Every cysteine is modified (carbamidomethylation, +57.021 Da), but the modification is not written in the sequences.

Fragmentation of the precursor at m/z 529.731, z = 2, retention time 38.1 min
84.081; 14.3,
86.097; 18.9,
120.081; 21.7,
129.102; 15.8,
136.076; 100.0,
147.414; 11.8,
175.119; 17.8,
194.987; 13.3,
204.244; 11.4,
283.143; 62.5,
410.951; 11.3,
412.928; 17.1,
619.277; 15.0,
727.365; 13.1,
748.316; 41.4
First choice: YFENSQDR [0.90]
Formula: C45H63N13O17
Calculated monoisotopic mass: 1057.4465 Da
Matched intensity: 67%
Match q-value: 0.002
Source protein: 30S ribosomal protein S21 (THAPSDRAFT_31446, B8BSD7)
Protein positions: 35-42
Observed mass: 1057.447 Da
Explained peaks: {"y1": 175.119, "y5": 619.277, "y6": 748.316, "a2": 283.143, "imm F": 120.081, "imm Y": 136.076}

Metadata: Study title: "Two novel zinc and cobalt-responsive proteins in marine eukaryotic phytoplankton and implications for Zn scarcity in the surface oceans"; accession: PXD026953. Protease: trypsin. The instrument in this experiment was Q Exactive.